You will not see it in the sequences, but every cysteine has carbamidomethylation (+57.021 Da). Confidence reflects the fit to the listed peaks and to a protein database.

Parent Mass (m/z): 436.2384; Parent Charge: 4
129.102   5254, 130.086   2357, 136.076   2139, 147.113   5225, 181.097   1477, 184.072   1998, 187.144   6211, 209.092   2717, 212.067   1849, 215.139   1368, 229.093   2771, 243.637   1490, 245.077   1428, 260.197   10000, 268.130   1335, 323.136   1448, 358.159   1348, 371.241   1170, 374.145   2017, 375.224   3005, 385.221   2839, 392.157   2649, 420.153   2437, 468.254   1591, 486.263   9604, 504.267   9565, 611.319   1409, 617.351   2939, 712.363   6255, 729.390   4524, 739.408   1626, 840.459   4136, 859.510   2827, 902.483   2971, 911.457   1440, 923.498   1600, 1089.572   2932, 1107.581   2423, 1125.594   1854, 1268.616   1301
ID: TIRDPEKPSTLEDLK
Probability: 99%
Alternative assignments: -
Formula: C75H128N20O27
Calculated monoisotopic mass: 1740.9258 Da
Intensity explained: 67%
Cleavages seen: 10 of 14
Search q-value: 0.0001
Measured neutral mass: 1740.924 Da
Interpreted peaks: 129.102: y1-H2O; 130.086: y1-NH3; 147.113: y1; 187.144: a2; 215.139: b2; 243.637: b4++; 245.077: ED internal; 260.197: y2; 358.159: LED internal; 371.241: b3; 375.224: y3; 385.221: IRD internal; 468.254: b4-H2O; 486.263: b4; 504.267: y4; 617.351: y5; 712.363: b6; 840.459: b7; 902.483: y8; 1107.581: b10-H2O; 1125.594: b10

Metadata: Species listed for the study: Spodoptera frugiperda and Trichoplusia ni. Digestion protease: trypsin. Where isotope peaks gave a fragment's charge, it was converted to its singly charged m/z.